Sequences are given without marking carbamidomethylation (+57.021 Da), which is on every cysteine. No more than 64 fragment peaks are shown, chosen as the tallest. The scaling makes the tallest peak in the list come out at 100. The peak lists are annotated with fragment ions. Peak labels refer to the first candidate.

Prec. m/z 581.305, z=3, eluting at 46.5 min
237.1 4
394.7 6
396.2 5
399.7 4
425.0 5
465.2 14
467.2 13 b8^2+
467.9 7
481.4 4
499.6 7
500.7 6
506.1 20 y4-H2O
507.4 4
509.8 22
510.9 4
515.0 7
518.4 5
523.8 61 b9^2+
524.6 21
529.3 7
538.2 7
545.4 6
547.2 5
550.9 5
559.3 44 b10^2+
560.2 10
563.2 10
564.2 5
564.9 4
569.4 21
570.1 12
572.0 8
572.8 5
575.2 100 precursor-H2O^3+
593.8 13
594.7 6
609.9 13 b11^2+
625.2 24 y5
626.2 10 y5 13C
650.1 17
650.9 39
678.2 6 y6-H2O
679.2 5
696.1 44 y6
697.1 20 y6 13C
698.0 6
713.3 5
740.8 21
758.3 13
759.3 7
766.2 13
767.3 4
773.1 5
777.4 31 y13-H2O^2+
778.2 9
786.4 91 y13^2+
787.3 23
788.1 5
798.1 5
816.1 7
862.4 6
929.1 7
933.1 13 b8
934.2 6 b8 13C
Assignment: AVFNKEEDIATYTIK [99%]
Modifications: none
Elemental formula: C79H124N18O26
Bonds covered: 5 of 14
Neutral mass: 1740.893 Da

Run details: Untargeted LC-MS runs of samples labelled Opuntia (prickly pear cactus), in two groups coded E and EndoR that were acquired on different occasions. Enzyme: trypsin. Fragmentation mode: CID. Low-resolution MS/MS; allow 0.5 m/z on fragment masses.